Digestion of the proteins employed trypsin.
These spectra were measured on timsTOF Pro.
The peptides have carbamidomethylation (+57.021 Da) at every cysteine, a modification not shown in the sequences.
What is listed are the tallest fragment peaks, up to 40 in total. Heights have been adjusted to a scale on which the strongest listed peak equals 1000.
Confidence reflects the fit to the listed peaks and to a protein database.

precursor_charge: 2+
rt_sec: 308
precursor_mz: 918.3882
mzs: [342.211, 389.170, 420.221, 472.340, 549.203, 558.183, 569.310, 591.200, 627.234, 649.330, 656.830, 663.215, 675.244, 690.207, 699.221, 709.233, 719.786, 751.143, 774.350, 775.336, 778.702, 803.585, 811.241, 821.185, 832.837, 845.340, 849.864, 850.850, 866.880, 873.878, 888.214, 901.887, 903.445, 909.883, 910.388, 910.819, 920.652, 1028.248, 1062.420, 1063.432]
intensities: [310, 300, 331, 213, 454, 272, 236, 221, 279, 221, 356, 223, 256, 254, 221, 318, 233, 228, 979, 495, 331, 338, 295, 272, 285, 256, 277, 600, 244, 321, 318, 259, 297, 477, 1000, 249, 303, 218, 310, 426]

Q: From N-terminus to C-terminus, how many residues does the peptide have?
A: Length: 14 residues.

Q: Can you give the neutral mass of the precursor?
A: 1834.762 Da; that is (m/z − 1.00728) times 2.

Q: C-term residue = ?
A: K, that is, lysine.

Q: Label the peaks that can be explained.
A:
b3: 389.170
y3: 420.221
b4: 549.203
b5: 709.233
y6: 774.350
b13++: 845.340
y13++: 849.864
p-NH3++: 909.883
p-NH3++ 13C: 910.388
b8: 1062.420

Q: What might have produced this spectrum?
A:
#1 HNHCCQPKPPCCIK, probability 0.99

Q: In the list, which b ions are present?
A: b3, b4, b5, b8 and b13.